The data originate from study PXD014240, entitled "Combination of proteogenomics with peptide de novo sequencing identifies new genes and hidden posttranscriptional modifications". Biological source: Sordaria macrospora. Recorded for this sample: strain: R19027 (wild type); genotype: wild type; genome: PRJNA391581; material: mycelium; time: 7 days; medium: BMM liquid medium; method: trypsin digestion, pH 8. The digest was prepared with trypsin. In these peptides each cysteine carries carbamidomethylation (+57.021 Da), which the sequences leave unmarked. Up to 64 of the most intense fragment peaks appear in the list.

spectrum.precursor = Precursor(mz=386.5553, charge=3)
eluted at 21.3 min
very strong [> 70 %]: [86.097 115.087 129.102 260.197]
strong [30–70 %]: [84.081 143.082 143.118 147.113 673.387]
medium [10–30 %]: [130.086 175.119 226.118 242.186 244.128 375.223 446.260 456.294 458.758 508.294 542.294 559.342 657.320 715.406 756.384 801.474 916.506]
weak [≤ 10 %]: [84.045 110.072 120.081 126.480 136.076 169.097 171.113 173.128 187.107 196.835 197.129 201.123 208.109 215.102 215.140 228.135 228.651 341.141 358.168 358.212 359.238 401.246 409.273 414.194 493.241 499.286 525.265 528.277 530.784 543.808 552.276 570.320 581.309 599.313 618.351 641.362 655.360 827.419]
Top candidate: AAVDKNLADLK (confidence 99%)
Mods: none
Chemical formula: C50H88N14O17
Error: -1.0 ppm
Cleavages seen: 10 of 10
Species: Sordaria macrospora
Residues the ladder does not order: none
Fragment assignments: 84.081 (imm. K-NH3); 86.097 (imm. L/I); 115.087 (a2+); 129.102 (y1-H2O+); 130.086 (y1-NH3+); 143.082 (b2+); 143.118 (AV-CO internal); 147.113 (y1+); 171.113 (AV internal); 187.107 (VD-CO internal); 215.102 (VD internal); 228.135 (NL internal); 242.186 (y2-H2O+); 244.128 (DK internal); 260.197 (y2+); 375.223 (y3+); 401.246 (y7++); 446.260 (y4+); 458.758 (y8++); 499.286 (y9-H2O++); 508.294 (y9++); 543.808 (y10++); 559.342 (y5+); 581.309 (b6-H2O+); 599.313 (b6+); 673.387 (y6+); 801.474 (y7+); 916.506 (y8+)